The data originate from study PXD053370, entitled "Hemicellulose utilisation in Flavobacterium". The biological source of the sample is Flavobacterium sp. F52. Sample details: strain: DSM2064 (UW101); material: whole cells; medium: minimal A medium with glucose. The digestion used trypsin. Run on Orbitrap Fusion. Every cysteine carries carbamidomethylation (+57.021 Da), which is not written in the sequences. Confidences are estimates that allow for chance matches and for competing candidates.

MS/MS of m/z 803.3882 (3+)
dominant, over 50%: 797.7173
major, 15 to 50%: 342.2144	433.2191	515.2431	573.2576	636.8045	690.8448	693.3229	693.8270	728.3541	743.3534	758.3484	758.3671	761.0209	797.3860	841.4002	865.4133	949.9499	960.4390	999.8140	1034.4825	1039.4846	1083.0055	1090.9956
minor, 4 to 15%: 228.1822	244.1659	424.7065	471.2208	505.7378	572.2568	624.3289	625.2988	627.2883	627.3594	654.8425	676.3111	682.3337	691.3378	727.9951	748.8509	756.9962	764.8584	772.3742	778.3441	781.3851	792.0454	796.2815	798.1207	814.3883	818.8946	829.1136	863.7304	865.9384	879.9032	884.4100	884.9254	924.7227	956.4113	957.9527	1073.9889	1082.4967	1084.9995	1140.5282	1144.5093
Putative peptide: KVNFYEIENKDYHSFYSPK [very strong, 99%]
Mods: none
Formula: C113H158N26O33
Monoisotopic mass: 2407.1485 Da
Explained intensity: 56%
Backbone bonds with an ion: 14 of 18
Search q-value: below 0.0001
Stretches of unproven order: Y5-E6, I7-E8, N9-K10, P18-K19
Peaks accounted for: 244.1659: y2, 342.2144: b3, 424.7065: y7-NH3^2+, 433.2191: y7^2+, 505.7378: y8-H2O^2+, 572.2568: y9^2+, 624.3289: b10-H2O^2+, 682.3337: b11-NH3^2+, 690.8448: b11^2+, 693.3229: y11^2+, 693.8270: y11^2+ M+1, 728.3541: y6, 748.8509: y12-H2O^2+, 772.3742: b12^2+, 781.3851: b6, 797.3860: parent-H2O^3+, 797.7173: parent-NH3^3+, 814.3883: y13^2+, 865.4133: y7, 884.4100: b14^2+, 957.9527: b15^2+, 960.4390: y15^2+, 1039.4846: b16^2+, 1073.9889: b17-H2O^2+, 1082.4967: y17-NH3^2+, 1083.0055: b17^2+, 1090.9956: y17^2+, 1140.5282: y18^2+